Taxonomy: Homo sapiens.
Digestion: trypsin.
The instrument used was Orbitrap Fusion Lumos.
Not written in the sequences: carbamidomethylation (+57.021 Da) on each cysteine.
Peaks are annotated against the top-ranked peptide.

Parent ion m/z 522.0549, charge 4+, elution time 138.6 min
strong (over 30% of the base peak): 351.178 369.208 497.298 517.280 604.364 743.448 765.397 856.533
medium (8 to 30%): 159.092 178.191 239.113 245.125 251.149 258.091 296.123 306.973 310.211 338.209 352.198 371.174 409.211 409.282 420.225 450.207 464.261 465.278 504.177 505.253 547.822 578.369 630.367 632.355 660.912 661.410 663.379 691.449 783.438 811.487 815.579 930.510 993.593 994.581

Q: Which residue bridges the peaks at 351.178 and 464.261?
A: Gap of 113.083 observed, consistent with residue mass 113.084 for leucine or isoleucine (L/I).

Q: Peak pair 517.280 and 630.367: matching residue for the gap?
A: Measured gap 113.087 versus residue mass 113.084: a match to leucine or isoleucine (L/I).

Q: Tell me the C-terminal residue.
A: Lysine (K).

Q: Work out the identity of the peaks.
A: 420.225 (y3); 517.280 (y4); 630.367 (y5); 743.448 (y6); 856.533 (y7); 993.593 (y8); 497.298 (y8²⁺); 547.822 (y9²⁺); 604.364 (y10²⁺); 660.912 (y11²⁺); 811.487 (y14²⁺); 351.178 (b3); 464.261 (b4); 765.397 (b7); 663.379 (b12-NH3²⁺); 239.113 (internal-TH); 251.149 (internal-HI); 258.091 (internal-PC); 352.198 (internal-LTH); 371.174 (internal-LPC); 465.278 (internal-LLTH); 661.410 (y11²⁺ M+1)

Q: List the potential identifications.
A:
1. VNHIGPFLLTHLLLPCLK: confident, 99%